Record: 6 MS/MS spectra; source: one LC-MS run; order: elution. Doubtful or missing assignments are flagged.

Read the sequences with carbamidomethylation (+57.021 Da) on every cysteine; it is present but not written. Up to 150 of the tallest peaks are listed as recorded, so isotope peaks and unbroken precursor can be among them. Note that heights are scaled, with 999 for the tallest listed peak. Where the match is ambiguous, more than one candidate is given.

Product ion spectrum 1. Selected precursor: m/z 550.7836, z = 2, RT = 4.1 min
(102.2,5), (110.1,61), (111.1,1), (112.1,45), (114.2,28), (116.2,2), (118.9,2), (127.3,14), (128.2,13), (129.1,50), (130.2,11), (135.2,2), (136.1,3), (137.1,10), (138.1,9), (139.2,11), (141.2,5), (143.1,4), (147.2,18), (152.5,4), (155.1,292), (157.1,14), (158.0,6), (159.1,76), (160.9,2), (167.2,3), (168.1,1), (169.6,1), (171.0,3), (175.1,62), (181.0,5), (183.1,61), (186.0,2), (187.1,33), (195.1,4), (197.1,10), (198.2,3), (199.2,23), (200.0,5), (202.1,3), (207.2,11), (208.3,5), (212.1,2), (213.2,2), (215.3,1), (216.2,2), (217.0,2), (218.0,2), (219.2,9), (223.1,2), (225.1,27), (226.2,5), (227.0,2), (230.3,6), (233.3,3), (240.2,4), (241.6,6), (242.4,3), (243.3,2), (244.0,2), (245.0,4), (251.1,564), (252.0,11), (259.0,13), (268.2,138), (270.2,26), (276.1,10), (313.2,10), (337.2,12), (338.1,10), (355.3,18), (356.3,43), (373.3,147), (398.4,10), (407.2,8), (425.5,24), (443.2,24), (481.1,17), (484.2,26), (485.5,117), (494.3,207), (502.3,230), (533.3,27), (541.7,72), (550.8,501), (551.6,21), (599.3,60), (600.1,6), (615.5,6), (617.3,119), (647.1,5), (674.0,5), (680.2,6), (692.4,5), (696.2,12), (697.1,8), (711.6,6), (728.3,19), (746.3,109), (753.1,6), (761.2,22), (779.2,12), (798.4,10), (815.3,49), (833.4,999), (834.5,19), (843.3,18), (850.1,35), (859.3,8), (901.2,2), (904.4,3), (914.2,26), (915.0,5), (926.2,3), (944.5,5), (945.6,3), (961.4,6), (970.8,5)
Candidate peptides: no peptide assigned

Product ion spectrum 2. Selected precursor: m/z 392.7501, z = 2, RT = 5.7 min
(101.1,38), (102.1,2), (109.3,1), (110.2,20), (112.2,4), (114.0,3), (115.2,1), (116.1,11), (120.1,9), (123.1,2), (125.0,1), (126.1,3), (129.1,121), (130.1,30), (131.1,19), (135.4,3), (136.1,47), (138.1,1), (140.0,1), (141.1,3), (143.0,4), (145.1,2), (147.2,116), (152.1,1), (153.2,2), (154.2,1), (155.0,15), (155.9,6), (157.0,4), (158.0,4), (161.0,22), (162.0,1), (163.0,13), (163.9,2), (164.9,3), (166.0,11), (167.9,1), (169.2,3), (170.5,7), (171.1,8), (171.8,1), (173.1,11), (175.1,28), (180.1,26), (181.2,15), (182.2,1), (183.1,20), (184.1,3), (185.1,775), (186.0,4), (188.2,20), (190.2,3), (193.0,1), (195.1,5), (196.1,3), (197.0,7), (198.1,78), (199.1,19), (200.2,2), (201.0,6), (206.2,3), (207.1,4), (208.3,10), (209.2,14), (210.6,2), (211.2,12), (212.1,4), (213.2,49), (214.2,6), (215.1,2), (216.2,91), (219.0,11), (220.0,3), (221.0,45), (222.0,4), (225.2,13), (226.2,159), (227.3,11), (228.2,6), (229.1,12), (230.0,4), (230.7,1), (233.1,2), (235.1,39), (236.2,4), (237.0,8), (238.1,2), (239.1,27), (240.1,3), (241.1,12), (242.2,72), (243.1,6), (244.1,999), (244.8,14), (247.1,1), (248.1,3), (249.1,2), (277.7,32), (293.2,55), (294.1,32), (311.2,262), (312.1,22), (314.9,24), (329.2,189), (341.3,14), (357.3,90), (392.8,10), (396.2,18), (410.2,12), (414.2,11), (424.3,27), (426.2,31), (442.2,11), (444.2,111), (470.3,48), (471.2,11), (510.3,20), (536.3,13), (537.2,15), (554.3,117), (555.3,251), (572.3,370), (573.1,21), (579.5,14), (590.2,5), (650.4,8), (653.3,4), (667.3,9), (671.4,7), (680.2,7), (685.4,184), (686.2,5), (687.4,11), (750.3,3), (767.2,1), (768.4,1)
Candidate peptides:
- VIQSLPK [fairly confident]
Ions assigned:
y1-H2O+: 129.1
y1+: 147.2
a2+: 185.1
b2+: 213.2
y2-H2O+: 226.2
y2+: 244.1
y3+: 357.3
y4-H2O+: 426.2
y4+: 444.2
y5-H2O+: 554.3
y5-NH3+: 555.3
y5+: 572.3
y5+ M+1: 573.1
y6+: 685.4
y6+ M+1: 686.2

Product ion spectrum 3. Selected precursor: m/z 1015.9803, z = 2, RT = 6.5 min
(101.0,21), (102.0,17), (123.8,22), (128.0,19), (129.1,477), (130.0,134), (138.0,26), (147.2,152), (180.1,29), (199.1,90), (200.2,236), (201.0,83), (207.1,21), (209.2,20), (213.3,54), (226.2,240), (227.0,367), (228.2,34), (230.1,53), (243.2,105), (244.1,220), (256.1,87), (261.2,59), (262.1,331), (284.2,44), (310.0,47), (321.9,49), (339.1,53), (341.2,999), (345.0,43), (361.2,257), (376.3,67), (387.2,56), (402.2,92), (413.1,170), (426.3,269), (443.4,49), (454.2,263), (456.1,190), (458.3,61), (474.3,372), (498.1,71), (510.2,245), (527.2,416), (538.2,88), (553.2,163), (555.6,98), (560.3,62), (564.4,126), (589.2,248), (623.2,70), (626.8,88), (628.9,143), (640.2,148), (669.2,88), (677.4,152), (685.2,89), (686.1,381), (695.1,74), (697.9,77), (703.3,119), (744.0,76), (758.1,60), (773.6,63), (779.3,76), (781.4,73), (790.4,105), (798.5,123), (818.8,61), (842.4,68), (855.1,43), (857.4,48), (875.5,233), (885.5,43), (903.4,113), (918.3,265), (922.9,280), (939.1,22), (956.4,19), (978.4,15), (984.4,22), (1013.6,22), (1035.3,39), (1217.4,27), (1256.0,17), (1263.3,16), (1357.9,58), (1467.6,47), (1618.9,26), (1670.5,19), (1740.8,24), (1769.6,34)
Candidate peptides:
- ADPENIKSEGDGTQDIVDK [confident]
Ions assigned:
y1-H2O+: 129.1
y1+: 147.2
y2-H2O+: 244.1
a3+: 256.1
y2+: 262.1
b3+: 284.2
y3+: 361.2
b4+: 413.1
y4+: 474.3
b5-NH3+: 510.2
b5+: 527.2
y5+ or y11++: 589.2
b6-NH3+: 623.2
b6+: 640.2
y14-H2O++: 744.0
y8-H2O+: 857.4
y8+: 875.5
b17++: 885.5
y17++: 922.9
b9+: 984.4
a10+: 1013.6
y15+: 1618.9

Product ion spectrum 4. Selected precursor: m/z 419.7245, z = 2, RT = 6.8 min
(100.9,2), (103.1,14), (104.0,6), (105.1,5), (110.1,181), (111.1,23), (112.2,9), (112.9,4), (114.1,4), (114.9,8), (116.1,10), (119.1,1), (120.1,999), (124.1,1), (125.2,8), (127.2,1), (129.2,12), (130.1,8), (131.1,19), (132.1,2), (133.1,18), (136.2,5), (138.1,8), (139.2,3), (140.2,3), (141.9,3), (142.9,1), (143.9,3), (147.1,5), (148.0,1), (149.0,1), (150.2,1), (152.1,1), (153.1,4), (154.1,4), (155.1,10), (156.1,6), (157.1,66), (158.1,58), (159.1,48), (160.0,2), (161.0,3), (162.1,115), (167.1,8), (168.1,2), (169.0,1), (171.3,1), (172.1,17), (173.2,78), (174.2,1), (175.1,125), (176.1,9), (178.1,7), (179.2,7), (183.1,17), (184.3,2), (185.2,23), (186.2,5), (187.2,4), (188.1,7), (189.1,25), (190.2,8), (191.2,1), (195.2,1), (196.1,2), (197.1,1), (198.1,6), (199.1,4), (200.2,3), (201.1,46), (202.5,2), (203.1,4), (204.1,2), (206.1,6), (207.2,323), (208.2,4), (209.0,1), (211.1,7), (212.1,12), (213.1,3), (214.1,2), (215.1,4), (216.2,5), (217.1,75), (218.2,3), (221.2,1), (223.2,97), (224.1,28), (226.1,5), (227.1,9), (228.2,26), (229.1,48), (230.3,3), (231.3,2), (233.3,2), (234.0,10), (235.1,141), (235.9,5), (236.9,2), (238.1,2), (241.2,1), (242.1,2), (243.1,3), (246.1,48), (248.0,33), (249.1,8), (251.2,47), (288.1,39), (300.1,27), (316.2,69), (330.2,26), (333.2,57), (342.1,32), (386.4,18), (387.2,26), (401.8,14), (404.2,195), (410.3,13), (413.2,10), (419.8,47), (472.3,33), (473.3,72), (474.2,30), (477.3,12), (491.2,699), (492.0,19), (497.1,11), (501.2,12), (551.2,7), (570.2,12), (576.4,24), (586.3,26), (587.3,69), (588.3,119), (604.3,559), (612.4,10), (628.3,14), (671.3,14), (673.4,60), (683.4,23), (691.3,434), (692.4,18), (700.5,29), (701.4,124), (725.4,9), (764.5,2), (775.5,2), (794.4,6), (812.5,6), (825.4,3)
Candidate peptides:
- FSLSASAR [confident]
Ions assigned:
y1-H2O+: 157.1
y1+: 175.1
a2+: 207.2
b2-H2O+: 217.1
y2-H2O+: 228.2
y2-NH3+: 229.1
b2+: 235.1
y3-NH3+: 316.2
b3-H2O+: 330.2
y3+: 333.2
y4-NH3+: 387.2
y4+: 404.2
y5-H2O+: 473.3
y5+: 491.2
y6-H2O+: 586.3
y6-NH3+: 587.3
y6+: 604.3
y7-H2O+: 673.4
y7+: 691.3
y7+ M+1: 692.4

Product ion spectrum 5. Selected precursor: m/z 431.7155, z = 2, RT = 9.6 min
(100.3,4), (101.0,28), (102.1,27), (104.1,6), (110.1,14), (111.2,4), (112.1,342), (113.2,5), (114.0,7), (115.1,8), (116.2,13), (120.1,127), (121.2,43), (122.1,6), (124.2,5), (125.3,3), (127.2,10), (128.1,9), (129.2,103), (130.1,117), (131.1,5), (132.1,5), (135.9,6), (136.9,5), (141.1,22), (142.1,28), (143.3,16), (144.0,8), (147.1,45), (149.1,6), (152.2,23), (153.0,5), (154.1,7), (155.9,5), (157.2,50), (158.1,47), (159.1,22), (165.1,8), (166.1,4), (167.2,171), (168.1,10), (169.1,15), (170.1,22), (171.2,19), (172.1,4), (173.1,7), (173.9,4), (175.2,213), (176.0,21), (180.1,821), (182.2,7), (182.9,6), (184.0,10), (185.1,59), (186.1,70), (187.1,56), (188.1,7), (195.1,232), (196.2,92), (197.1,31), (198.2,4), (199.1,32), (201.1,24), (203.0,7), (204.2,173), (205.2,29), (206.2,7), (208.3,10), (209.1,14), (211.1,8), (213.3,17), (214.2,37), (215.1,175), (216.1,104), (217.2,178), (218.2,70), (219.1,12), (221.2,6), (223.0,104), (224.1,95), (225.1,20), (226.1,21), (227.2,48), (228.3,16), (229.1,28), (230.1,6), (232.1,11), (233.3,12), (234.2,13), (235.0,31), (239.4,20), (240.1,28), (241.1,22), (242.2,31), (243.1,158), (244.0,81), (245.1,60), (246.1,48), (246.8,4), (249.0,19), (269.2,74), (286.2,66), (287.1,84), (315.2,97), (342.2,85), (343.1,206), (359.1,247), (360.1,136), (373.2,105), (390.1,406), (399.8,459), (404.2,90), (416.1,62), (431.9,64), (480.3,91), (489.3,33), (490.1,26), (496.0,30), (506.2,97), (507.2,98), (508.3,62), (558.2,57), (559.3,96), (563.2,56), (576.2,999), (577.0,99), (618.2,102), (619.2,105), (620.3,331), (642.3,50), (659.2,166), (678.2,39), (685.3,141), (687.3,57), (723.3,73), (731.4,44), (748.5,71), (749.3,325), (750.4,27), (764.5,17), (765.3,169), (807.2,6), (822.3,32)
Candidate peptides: unknown

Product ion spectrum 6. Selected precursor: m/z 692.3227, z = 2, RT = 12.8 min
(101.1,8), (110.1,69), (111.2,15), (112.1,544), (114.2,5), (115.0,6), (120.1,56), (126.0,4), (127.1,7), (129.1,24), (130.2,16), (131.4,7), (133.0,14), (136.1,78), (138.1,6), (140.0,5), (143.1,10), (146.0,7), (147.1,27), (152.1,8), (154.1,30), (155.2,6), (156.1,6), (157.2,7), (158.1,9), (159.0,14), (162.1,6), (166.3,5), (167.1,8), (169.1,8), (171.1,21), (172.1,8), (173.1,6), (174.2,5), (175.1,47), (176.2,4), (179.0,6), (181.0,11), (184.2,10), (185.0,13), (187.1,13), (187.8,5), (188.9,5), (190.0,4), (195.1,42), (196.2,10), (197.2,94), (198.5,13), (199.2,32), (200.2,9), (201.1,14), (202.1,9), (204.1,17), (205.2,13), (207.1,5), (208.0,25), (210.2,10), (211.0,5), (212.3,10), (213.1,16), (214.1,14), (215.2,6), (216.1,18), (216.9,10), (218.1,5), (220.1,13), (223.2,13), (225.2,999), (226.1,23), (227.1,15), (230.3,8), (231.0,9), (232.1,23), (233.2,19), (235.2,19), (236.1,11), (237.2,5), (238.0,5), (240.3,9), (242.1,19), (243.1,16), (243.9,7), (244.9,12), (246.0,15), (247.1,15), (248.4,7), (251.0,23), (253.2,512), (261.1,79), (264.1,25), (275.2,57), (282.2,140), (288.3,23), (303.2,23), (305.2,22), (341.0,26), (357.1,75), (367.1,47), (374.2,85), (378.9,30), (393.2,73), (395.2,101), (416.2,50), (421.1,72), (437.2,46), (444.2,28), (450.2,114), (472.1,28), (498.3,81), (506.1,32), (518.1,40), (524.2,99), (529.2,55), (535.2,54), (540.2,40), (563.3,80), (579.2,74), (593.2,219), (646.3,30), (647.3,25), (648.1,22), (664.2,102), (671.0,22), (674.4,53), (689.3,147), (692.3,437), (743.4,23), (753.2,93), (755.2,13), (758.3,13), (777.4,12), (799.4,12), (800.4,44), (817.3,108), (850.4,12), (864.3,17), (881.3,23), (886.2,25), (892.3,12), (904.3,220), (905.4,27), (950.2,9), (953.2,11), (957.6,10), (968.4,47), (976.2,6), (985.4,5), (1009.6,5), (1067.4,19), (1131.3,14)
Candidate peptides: unassigned

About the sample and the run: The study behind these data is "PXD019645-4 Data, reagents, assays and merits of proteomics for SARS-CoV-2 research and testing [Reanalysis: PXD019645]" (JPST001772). The protease here was trypsin. Run on Orbitrap Fusion Lumos. Expect fragment mass errors of up to 0.5 m/z.